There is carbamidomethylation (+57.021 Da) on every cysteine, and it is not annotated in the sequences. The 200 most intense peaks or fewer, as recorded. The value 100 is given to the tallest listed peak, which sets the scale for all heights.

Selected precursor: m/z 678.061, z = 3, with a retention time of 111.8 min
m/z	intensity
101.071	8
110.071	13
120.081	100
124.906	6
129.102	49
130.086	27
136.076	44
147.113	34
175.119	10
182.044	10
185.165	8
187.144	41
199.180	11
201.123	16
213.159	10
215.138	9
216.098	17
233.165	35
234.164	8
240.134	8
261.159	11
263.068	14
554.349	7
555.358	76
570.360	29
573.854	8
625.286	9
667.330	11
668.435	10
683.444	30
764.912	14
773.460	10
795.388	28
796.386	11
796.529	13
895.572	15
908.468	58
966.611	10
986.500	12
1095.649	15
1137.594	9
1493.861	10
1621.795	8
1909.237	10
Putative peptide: KQTLVLLTNLLQEEYVK
Reliability: highly likely
Modified residues: none; Organism: Mus musculus; Order not fixed by the main ion series: K1-V5, T8-L10, E13-V16
Marked peaks:
- 147.113: y1
- 667.330: y5
- 795.388: y6
- 908.468: y7
- 570.360: b5
- 683.444: b6
- 796.529: b7
- 129.102: y1-H2O
- 130.086: y1-NH3
- 240.134: b2-NH3
- 120.081: b2-H2O++
- 185.165: LV-CO internal
- 187.144: TL-CO internal
- 213.159: LV internal
- 215.138: TL internal
- 216.098: TN internal
- 101.071: Imm-Q
- 136.076: Imm-Y
- 796.386: y6 isotope

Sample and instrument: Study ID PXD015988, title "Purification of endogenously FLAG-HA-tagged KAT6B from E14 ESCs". Sample from Mus musculus. Peptides were produced with trypsin as the protease. Measured on Orbitrap Fusion Lumos (HCD).